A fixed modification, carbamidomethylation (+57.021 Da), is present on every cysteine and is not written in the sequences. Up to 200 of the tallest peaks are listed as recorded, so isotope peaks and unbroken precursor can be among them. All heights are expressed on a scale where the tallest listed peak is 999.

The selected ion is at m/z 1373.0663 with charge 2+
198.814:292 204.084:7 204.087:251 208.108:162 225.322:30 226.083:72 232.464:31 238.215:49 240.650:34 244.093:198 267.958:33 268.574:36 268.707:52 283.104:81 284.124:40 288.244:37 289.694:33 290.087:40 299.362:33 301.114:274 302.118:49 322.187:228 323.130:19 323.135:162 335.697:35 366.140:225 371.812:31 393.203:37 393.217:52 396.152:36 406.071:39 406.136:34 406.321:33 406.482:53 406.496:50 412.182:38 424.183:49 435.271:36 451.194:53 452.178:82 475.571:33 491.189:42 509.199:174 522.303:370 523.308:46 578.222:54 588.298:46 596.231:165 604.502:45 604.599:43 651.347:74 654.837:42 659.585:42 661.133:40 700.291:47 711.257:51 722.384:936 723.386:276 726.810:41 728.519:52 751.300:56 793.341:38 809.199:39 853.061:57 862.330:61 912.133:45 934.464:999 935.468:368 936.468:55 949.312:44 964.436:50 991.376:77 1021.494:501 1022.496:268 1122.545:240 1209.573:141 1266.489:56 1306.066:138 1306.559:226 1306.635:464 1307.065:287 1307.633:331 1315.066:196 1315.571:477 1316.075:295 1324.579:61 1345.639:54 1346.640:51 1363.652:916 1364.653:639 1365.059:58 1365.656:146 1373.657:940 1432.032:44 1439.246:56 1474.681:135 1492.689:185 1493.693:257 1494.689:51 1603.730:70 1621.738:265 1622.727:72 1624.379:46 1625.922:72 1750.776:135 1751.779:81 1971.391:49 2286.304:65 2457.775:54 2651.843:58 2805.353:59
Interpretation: QPNEGSSS[Phospho]QEEEGPSTSPDAESLFR
Confidence: 85%
Competing matches: QPNEGSS[Phospho]SQEEEGPSTSPDAESLFR (confidence 10%)
The peaks do not settle the modification site.
Elemental formula: C108H166N31O51P
Monoisotopic mass: 2744.1087 Da
Intensity explained: 62%
Backbone bonds with an ion: 15 of 24
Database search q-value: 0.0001
Source protein: Melanoma-associated antigen 4 (MAGEA4, P43358)
Location: 83-107
Species: Homo sapiens
Precursor neutral mass: 2744.118 Da
Residues whose order the peaks leave open: Q1-S7, S8-Q9, P18-D19, F24-R25
Fragment assignments (best match): 208.108 [b2-H2O+] | 226.083 [internal NE-H2O] | 244.093 [internal NE] | 283.104 [internal NEG-H2O] | 284.124 [internal EGP] | 301.114 [internal NEG] | 302.118 [internal NEG M+1] | 322.187 [y2+] | 323.135 [b3-NH3+] | 435.271 [y3+] | 451.194 [b4-H2O+] | 452.178 [b4-NH3+] | 509.199 [b5-NH3+] | 522.303 [y4+] | 523.308 [y4+ M+1] | 596.231 [b6-NH3+] | 651.347 [y5+] | 700.291 [b7+] | 722.384 [y6+] | 723.386 [y6+ M+1] | 934.464 [y8+] | 935.468 [y8+ M+1] | 936.468 [y8+ M+2] | 1021.494 [y9+] | 1022.496 [y9+ M+1] | 1122.545 [y10+] | 1209.573 [y11+] | 1306.635 [y12+] | 1307.633 [y12+ M+1] | 1345.639 [y13-H2O+] | 1346.640 [y13-H2O+ M+1] | 1363.652 [y13+] | 1364.653 [y13+ M+1] | 1365.656 [y13+ M+2] | 1474.681 [y14-H2O+] | 1492.689 [y14+] | 1493.693 [y14+ M+1] | 1494.689 [y14+ M+2] | 1603.730 [y15-H2O+] | 1621.738 [y15+] | 1750.776 [y16+] | 1751.779 [y16+ M+1]

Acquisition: Sample organism: Homo sapiens. Sample details: strain: U2OS expressing HA-RelA; material: HA-RelA immunoprecipitate from cell lysate; genotype: stable HA-RelA expression; extract: TiO2 phosphopeptide enrichment; medium: DMEM with 10% fetal bovine serum. The proteins were cleaved with trypsin. Fragmentation was carried out by CID, with Q Exactive HF as the instrument.